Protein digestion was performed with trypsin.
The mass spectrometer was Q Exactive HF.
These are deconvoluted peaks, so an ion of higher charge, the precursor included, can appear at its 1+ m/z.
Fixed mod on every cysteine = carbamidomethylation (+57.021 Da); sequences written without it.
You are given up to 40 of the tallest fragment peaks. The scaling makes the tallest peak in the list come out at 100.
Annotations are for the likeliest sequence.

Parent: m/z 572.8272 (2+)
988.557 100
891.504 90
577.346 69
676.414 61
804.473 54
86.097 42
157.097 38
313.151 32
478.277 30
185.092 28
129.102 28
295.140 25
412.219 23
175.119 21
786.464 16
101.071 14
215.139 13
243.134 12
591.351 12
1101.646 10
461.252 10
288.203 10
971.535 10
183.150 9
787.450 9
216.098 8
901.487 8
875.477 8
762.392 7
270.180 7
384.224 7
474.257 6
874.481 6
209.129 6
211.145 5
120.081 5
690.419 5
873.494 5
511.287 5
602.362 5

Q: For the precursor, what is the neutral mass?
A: 1143.640 Da [(m/z − 1.00728) × 2].

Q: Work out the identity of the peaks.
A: 86.10 = imm L/I | 129.10 = a1 | 157.10 = b1 | 270.18 = b2 | 602.36 = y5 | 762.39 = y6 | 875.48 = y7 | 971.54 = y8-NH3 | 988.56 = y8

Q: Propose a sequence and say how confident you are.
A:
- [Carbamyl]-LLLCALDRK | 85%

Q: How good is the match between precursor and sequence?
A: Calc. m/z 572.8290, error -3.1 ppm.